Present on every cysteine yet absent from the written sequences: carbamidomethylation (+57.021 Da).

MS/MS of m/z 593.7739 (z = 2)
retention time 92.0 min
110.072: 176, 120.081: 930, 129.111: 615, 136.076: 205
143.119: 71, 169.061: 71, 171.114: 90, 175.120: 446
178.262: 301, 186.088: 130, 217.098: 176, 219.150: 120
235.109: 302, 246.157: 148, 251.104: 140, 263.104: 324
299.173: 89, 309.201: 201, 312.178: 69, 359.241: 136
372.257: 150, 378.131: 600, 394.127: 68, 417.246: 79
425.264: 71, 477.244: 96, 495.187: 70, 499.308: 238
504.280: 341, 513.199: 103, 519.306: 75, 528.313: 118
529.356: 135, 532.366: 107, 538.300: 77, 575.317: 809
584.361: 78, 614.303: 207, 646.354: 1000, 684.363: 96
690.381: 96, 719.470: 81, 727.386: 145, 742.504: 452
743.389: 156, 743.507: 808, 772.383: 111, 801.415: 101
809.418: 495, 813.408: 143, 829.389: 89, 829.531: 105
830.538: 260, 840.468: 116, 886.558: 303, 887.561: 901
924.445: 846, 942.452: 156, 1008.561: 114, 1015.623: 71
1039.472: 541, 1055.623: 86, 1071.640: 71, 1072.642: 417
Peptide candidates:
#1 FDDYAASLER [99%]
Error: +2.6 ppm; Share of listed intensity explained: 44%
Assignments:
* 120.08 = immonium F
* 136.08 = immonium Y
* 175.12 = y_1
* 235.11 = a_2
* 263.10 = b_2
* 378.13 = b_3
* 394.13 = DDY internal
* 417.25 = y_3
* 504.28 = y_4
* 575.32 = y_5
* 646.35 = y_6
* 809.42 = y_7
* 924.45 = y_8
* 1039.47 = y_9

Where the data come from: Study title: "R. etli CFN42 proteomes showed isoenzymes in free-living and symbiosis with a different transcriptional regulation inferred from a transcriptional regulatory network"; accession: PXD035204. Species of origin: Rhizobium etli CFN 42. The enzyme used for digestion was trypsin. Precursors were fragmented using HCD; instrument: LTQ.